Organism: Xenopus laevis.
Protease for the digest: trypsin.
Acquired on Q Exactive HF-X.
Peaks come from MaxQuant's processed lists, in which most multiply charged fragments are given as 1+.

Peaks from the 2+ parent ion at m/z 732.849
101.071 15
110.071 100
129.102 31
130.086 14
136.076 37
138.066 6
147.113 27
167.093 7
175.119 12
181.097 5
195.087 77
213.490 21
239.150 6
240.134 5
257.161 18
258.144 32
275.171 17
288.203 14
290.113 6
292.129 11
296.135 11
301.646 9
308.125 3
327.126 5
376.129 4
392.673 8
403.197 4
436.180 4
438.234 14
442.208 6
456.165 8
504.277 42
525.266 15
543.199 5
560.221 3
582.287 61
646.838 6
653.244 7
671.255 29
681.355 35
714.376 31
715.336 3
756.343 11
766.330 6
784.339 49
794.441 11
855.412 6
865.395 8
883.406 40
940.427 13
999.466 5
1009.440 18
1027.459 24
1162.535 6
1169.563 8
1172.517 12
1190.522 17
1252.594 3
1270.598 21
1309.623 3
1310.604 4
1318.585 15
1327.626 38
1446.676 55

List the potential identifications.
1) HGTC[+57.0215]SQIVGSYQK 0.99

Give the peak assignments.
Q immonium 101.071
H immonium 110.071
y(1)-H2O 129.102
y(1)-NH3 130.086
Y immonium 136.076
y(1) 147.113
a(2) 167.093
b(2) 195.087
y(2)-H2O 257.161
y(2)-NH3 258.144
y(2) 275.171
internal GSY-H2O 290.113
internal YQ 292.129
b(3) 296.135
internal GSY 308.125
b(6)-H2O²⁺ 327.126
internal C[+57.0215]SQ 376.129
b(7)²⁺ 392.673
internal GSYQ 436.180
y(3) 438.234
b(8)²⁺ 442.208
b(4) 456.165
y(4) 525.266
b(5) 543.199
y(5) 582.287
b(6)-H2O 653.244
b(6) 671.255
y(6) 681.355
a(7) 756.343
b(7)-H2O 766.330
b(7) 784.339
y(7) 794.441
a(8) 855.412
b(8)-H2O 865.395
b(8) 883.406
b(9) 940.427
a(10) 999.466
b(10) 1027.459
a(11) 1162.535
y(10) 1169.563
b(11)-H2O 1172.517
b(11) 1190.522
y(11)-H2O 1252.594
y(11) 1270.598
y(12)-H2O 1309.623
y(12)-NH3 1310.604
b(12) 1318.585
y(12) 1327.626

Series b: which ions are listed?
b2, b3, b4, b5, b6, b7, b8, b9, b10, b11 and b12.

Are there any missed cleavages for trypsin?
Count: 0.

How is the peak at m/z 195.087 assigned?
At m/z 195.087 the ion is b(2), which denotes the first 2 residues (HG), charge 1+.